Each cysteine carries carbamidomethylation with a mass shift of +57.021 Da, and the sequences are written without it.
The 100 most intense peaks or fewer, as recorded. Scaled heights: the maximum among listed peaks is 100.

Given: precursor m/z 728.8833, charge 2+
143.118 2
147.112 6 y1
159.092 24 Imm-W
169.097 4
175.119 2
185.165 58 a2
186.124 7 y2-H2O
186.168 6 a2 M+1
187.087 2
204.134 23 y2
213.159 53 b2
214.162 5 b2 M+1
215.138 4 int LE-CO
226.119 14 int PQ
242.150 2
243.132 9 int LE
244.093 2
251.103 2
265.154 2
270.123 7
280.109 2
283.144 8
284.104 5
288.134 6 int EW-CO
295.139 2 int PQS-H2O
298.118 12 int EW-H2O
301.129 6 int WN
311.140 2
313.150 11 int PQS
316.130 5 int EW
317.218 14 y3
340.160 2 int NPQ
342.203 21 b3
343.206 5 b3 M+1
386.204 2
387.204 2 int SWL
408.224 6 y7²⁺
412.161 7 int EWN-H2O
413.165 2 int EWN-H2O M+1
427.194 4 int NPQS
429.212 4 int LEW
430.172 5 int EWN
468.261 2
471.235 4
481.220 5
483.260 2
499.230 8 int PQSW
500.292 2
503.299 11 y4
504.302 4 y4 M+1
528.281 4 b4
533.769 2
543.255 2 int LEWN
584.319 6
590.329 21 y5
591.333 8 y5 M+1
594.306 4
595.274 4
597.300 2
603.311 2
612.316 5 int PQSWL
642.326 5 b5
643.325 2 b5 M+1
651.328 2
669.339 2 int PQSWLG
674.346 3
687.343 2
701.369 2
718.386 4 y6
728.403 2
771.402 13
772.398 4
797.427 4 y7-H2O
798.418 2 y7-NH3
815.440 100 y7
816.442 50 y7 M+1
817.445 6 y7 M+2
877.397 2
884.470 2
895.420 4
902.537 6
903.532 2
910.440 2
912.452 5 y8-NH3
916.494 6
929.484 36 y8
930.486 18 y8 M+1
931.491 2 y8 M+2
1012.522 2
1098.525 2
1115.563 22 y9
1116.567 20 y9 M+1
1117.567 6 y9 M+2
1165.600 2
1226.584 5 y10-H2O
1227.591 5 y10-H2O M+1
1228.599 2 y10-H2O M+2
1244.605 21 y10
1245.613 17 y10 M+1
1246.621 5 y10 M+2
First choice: VLEWNPQSWLGK [0.99]
PTMs: none
Formula: C69H101N17O18
Calculated monoisotopic mass: 1455.7510 Da
Organism: Bdellovibrio bacteriovorus
Neutral mass: 1455.752 Da
Order not fixed by the main ion series: V1-L2

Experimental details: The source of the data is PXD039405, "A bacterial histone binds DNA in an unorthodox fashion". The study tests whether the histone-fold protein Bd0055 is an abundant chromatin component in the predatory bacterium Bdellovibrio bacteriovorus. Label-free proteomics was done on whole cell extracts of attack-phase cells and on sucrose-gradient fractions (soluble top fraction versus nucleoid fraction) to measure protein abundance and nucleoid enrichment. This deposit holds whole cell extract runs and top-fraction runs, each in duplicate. Sample conditions: organism: Bdellovibrio bacteriovorus; material: cells; extract: whole cell extract; method: Q Exactive, HCD, 120 min gradient. Protease: trypsin. Fragmentation: HCD.